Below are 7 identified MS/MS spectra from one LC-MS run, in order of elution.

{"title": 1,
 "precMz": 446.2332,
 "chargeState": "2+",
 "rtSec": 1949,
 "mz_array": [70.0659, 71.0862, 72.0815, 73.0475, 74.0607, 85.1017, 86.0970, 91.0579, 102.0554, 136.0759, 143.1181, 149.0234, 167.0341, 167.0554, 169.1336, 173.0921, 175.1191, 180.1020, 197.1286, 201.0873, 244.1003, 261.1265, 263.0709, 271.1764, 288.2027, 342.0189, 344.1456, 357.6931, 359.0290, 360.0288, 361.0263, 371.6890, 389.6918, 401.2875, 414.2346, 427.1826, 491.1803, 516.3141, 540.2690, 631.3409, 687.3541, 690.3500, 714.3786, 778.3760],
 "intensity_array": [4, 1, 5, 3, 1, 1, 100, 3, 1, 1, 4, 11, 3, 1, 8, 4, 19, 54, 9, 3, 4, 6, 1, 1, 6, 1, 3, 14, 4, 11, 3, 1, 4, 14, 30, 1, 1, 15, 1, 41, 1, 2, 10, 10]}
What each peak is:
ion	m/z
y1 +R	175.1191
y2 +I	288.2027
y3 +I	401.2875
y4 +D	516.3141
y5 +D	631.3409
y6 +M(ox)	778.3760
y6^2	389.6918
b2 +LM(ox)	261.1265
b4 +DD	491.1803
y2-NH3	271.1764
y6-CH4SO	714.3786
y6-CH4SO^2	357.6931
b2-CH4SO	197.1286
b4-CH4SO	427.1826
b5-CH4SO	540.2690
prec-CH4SO^2	414.2346
M(ox)D internal	263.0709
DDI internal	344.1456
imm. L/I	86.0970
Top hit: LM(ox)DDIIR (99%)

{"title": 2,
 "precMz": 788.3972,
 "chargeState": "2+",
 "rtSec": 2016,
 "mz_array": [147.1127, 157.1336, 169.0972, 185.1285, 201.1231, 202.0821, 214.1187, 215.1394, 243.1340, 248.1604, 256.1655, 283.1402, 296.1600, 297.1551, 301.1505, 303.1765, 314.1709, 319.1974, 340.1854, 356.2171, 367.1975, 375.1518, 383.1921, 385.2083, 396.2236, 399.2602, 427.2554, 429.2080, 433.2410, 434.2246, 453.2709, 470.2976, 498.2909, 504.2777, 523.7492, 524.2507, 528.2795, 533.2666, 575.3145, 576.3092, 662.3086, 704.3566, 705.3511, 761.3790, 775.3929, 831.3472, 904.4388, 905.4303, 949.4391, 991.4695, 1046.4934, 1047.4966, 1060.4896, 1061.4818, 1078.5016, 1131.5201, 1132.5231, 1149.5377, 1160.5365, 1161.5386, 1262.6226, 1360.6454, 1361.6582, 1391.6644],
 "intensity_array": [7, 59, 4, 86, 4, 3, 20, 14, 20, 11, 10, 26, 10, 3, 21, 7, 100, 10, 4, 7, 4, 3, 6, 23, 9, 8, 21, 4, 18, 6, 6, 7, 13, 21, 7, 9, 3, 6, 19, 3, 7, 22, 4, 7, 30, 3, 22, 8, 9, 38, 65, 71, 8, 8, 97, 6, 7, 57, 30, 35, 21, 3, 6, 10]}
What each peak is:
ion	m/z
y1 +K	147.1127
y2 +T	248.1604
y3 +A	319.1974
y4 +N	433.2410
y5 +A	504.2777
y6 +A	575.3145
y7 +E	704.3566
y8 +A	775.3929
y9 +E	904.4388
y10 +S	991.4695
y11 +S	1078.5016
y12 +A	1149.5377
y13 +L	1262.6226
y14 +E	1391.6644
b2 +AL	185.1285
b3 +E	314.1709
b4 +L	427.2554
b5 +A	498.2909
y11-H2O	1060.4896
y11-NH3	1061.4818
y12-H2O	1131.5201
b3-H2O	296.1600
a2	157.1336
a4	399.2602
a5	470.2976
LE-CO internal	215.1394
LE internal	243.1340
LEL internal	356.2171
ASSE internal	375.1518
y12-H2O+i	1132.5231
Top hit: ALELASSEAEAANATK (99%)

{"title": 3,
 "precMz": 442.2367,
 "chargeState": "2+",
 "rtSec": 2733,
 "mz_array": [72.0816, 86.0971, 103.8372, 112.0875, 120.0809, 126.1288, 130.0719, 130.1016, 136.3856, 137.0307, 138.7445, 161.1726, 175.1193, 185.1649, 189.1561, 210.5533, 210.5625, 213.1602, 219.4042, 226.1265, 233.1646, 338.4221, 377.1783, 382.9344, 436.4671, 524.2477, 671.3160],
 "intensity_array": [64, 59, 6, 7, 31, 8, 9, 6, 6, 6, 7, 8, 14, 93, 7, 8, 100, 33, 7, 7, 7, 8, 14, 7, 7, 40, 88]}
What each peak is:
ion	m/z
y1 +R	175.1193
y3 +SD	377.1783
y4 +F	524.2477
y5 +F	671.3160
b2 +VL	213.1602
a2	185.1649
imm. V	72.0816
imm. L/I	86.0971
imm. R-NH3	112.0875
imm. F	120.0809
Top hit: VLFFSDR (99%)

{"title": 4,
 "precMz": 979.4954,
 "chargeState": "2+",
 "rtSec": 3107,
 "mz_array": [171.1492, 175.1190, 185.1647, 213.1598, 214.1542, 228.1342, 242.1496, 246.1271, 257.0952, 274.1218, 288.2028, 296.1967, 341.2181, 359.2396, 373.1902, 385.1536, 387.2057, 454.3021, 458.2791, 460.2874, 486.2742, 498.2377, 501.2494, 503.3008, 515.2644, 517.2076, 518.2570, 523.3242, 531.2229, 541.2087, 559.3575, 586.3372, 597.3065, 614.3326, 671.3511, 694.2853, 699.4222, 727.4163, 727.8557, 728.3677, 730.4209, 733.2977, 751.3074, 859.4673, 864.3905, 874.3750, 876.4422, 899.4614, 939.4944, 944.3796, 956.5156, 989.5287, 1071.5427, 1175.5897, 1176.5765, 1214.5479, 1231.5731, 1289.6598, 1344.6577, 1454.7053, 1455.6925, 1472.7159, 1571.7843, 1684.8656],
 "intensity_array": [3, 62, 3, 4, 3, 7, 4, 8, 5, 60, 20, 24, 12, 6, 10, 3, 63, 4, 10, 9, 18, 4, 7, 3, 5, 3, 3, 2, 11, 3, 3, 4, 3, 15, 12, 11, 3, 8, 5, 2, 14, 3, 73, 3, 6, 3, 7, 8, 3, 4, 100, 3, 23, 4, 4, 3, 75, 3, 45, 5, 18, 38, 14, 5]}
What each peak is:
ion	m/z
y1 +R	175.1190
y2 +L	288.2028
y3 +A	359.2396
y4 +T	460.2874
y5 +V	559.3575
y7 +GN	730.4209
y8 +E	859.4673
y9 +P	956.5156
y10 +D	1071.5427
y11 +C(cam)	1231.5731
y12 +I	1344.6577
y13 +Q	1472.7159
y14 +V	1571.7843
y15 +L	1684.8656
b2 +LC(cam)	274.1218
b3 +L	387.2057
b4 +V	486.2742
b5 +Q	614.3326
b6 +I	727.4163
y9-NH3	939.4944
y11-NH3	1214.5479
y13-H2O	1454.7053
y13-NH3	1455.6925
y13-H2O^2	727.8557
b5-NH3	597.3065
a2	246.1271
a4	458.2791
a5	586.3372
a6	699.4222
LV-CO internal	185.1647
LV internal	213.1598
QI-CO internal	214.1542
VQ internal	228.1342
QI internal	242.1496
LVQ internal	341.2181
C(cam)LV internal	373.1902
LVQI internal	454.3021
C(cam)LVQ internal	501.2494
QIC(cam)D internal	517.2076
Top hit: LC(cam)LVQIC(cam)DPEGNVTALR (99%)

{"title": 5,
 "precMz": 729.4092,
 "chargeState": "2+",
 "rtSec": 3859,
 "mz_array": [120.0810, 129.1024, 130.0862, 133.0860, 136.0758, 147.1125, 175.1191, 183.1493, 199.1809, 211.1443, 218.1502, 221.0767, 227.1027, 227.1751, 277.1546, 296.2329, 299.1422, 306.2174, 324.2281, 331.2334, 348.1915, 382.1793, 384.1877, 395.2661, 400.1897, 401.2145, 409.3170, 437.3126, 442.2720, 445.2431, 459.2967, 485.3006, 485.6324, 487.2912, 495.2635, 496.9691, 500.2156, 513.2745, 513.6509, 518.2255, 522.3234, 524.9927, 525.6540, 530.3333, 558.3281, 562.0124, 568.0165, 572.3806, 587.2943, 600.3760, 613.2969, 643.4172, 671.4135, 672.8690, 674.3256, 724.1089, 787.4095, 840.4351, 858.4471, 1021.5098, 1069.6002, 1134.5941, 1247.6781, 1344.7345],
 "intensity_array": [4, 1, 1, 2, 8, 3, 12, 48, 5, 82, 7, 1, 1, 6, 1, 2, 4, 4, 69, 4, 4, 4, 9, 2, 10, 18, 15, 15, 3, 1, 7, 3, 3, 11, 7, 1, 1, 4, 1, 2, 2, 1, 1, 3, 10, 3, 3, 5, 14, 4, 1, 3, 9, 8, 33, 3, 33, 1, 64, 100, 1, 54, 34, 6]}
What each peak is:
ion	m/z
y1 +R	175.1191
y3 +PE	401.2145
y4 +W	587.2943
y5 +S	674.3256
y6 +L	787.4095
y7 +A	858.4471
y8 +Y	1021.5098
y9 +L	1134.5941
y10 +L	1247.6781
y11 +P	1344.7345
y11^2	672.8690
b2 +LP	211.1443
b3 +L	324.2281
b4 +L	437.3126
b5 +Y	600.3760
b6 +A	671.4135
y3-NH3	384.1877
y7-H2O	840.4351
b3-H2O	306.2174
a2	183.1493
a3	296.2329
a4	409.3170
a5	572.3806
a6	643.4172
LL-CO internal	199.1809
PE internal	227.1027
LL internal	227.1751
LY internal	277.1546
LYA internal	348.1915
PLLY internal	487.2912
SWPE internal	500.2156
PLLYA internal	558.3281
imm. Y	136.0758
Top hit: LPLLYALSWPER (99%)

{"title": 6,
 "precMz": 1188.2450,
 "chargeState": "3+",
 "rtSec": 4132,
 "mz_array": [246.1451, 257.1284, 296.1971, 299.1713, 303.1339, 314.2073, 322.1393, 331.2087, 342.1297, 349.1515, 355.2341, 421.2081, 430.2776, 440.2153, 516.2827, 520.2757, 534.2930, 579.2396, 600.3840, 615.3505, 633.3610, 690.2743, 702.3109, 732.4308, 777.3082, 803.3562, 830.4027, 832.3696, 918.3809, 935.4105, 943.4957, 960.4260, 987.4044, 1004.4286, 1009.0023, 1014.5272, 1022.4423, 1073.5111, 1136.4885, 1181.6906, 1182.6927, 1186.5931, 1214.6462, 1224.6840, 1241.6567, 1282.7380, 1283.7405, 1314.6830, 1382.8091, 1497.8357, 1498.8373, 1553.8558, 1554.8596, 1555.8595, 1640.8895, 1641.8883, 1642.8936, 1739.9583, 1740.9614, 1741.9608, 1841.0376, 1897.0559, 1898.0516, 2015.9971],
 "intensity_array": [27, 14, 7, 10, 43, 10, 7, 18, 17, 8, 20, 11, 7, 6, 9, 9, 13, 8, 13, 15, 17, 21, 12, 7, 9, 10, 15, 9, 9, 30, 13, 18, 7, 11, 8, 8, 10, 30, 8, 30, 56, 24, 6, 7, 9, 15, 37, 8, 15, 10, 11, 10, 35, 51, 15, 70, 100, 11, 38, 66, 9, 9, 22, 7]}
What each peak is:
ion	m/z
y2 +IN	246.1451
y8	935.4105
y9 +S	1022.4423
y10 +N	1136.4885
b3 +ILQ	355.2341
b7	832.3696
b8 +Q	960.4260
b9 +L	1073.5111
b10 +I	1186.5931
b11 +K	1314.6830
b17	2015.9971
y8-NH3	918.3809
y9-H2O	1004.4286
Top hit: ILQMADC(cam)QLIKPDNLFDIANINSPEDYGQIN (90%)
Further peaks fit a co-eluting peptide: LVTYGVVSGDVTPIEEIGLVGVR (2+), giving b3 314.2073, y3 331.2087, y4 430.2776, b5 534.2930, y6 600.3840, b6 633.3610, b7 732.4308, y11 1181.6906, y12 1282.7380, y15 1553.8558, y16 1640.8895, y17 1739.9583

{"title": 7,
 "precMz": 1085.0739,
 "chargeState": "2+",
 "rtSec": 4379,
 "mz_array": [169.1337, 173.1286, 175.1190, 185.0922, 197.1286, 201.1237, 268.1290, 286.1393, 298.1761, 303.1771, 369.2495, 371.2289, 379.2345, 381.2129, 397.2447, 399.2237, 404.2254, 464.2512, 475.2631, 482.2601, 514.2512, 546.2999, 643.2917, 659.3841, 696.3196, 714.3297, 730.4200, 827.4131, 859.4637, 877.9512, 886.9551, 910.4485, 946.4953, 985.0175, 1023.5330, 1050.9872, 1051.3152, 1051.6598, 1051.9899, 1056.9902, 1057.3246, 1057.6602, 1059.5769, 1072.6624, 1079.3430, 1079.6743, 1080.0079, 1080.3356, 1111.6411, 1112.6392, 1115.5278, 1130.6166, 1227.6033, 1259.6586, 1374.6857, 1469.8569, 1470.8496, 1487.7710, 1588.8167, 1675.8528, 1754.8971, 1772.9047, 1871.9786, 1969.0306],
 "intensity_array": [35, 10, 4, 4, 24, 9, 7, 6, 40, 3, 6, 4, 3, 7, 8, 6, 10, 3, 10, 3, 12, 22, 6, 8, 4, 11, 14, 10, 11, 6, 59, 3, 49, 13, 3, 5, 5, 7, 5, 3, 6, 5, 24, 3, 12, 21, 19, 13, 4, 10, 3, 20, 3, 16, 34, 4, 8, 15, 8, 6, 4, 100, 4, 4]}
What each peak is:
ion	m/z
y1 +R	175.1190
y2 +Q	303.1771
y3 +T	404.2254
y4 +A	475.2631
y5 +A	546.2999
y6 +I	659.3841
y7 +A	730.4200
y8 +E	859.4637
y9 +S	946.4953
y10 +I	1059.5769
y11 +A	1130.6166
y12 +E	1259.6586
y13 +D	1374.6857
y14 +I	1487.7710
y15 +T	1588.8167
y16 +S	1675.8528
y17 +P	1772.9047
y17^2	886.9551
y18 +V	1871.9786
y19 +P	1969.0306
y19^2	985.0175
b2 +SL	201.1237
b3 +P	298.1761
b4 +V	397.2447
y17-H2O	1754.8971
y17-H2O^2	877.9512
b4-H2O	379.2345
a2	173.1286
a4	369.2495
PV-CO internal	169.1337
PS internal	185.0922
PV internal	197.1286
PST-H2O internal	268.1290
PST internal	286.1393
PVPS internal	381.2129
PSTI internal	399.2237
PVPST internal	482.2601
PSTID internal	514.2512
PSTIDE internal	643.2917
Top hit: SLPVPSTIDEAISEAIAATQR (99%)

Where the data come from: In terms of species, the sample is from Synechocystis sp. PCC 6803 substr. GT-I. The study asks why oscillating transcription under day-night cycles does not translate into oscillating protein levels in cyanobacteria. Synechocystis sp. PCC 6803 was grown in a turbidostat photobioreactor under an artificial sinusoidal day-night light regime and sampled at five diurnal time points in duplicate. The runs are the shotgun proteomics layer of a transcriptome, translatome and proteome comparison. The sample: strain: PCC 6803 substrain GT-I; material: cells; medium: BG-11; setting: turbidostat photobioreactor, artificial day-night light regime, 7% CO2. enzyme=trypsin. The spectra come from Q Exactive HF, and fragmentation was by HCD.